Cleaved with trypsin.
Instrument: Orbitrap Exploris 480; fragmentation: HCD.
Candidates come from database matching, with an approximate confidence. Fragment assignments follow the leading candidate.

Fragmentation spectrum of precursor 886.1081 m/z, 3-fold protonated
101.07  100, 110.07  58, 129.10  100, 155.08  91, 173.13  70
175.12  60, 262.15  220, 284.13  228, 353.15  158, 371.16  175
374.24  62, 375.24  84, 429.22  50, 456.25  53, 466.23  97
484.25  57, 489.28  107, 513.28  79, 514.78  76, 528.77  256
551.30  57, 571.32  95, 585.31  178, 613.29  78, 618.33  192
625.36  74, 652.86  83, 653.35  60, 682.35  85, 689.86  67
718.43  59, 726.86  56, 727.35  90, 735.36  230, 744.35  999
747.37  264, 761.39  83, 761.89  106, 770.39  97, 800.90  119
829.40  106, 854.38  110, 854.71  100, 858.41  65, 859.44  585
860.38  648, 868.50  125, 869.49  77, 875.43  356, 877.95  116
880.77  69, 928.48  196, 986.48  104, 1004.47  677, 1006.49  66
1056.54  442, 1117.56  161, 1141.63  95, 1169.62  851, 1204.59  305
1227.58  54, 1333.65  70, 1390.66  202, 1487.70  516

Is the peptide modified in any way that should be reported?
No, none to report.

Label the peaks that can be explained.
175.12 [y1] | 262.15 [y2] | 375.24 [y3] | 489.28 [y4] | 618.33 [y5] | 747.37 [y6] | 875.43 [y7] | 1004.47 [y8] | 1117.56 [y9] | 1204.59 [y10] | 1333.65 [y11] | 1390.66 [y12] | 1487.70 [y13] | 744.35 [y13++] | 800.90 [y14++] | 551.30 [b5] | 829.40 [b7] | 928.48 [b8] | 1056.54 [b10] | 528.77 [b10++] | 1169.62 [b11] | 585.31 [b11++] | 726.86 [b14++] | 770.39 [b15++] | 858.41 [y7-NH3] | 429.22 [y7-H2O++] | 735.36 [y13-H2O++] | 484.25 [b9-H2O++] | 653.35 [b13-H2O++] | 761.39 [b15-H2O++] | 1141.63 [a11] | 155.08 [internal-PG] | 284.13 [internal-PGE] | 371.16 [internal-PGES] | 613.29 [internal-PGESIE] | 101.07 [imm. Q] | 110.07 [imm. H] | 761.89 [b15-H2O++ isotope]

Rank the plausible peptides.
VKDAHMFVGALPGESIEQEENISR
Match probability: 0.99
Competing matches: none in contention

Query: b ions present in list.
b5, b7, b8, b10, b11, b14 and b15.

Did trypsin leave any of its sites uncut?
1 missed, following K2.